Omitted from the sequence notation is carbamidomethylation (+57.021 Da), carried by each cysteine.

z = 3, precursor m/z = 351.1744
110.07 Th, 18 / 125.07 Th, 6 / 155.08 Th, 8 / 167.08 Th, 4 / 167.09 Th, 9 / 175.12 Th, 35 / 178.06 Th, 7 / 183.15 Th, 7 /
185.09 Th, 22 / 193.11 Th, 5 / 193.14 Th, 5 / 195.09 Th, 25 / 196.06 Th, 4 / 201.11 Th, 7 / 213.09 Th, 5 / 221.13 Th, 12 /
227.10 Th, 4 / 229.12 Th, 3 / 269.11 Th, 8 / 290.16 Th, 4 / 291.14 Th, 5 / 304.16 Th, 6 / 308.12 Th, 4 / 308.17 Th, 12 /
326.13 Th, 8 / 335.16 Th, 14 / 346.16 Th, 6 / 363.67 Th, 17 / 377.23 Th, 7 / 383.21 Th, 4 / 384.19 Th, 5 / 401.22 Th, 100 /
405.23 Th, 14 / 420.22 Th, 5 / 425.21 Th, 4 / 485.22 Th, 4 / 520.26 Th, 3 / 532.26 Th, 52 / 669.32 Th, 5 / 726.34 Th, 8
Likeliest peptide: DPLGHMPER (firm, 99%)
Mods: none
Molecular formula: C44H70N14O14S
Precursor error: +9.2 ppm
Share of listed intensity explained: 80%
Protein: Myeloid differentiation primary response protein MyD88 (MYD88, Q99836)
Position in protein: 152-160
Order taken from the database: D1-P2
What each peak is: {"y3": 401.22, "y4": 532.26, "y1": 175.12, "internal GH": 195.09, "a2": 185.09, "imm(H)": 110.07, "y6(2+)": 363.67, "internal PLGH": 405.23, "y5(2+)": 335.16, "internal LGH": 308.17, "internal GH-CO": 167.09, "internal GHM": 326.13, "internal HM": 269.11, "y6": 726.34, "y3(2+)": 201.11, "y2": 304.16, "b2": 213.09, "y3-NH3": 384.19, "y7(2+)": 420.22, "y5": 669.32, "y3-H2O": 383.21, "internal PE": 227.10, "b5": 520.26}

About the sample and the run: Sample species: Homo sapiens. MS2 fragmentation method: HCD.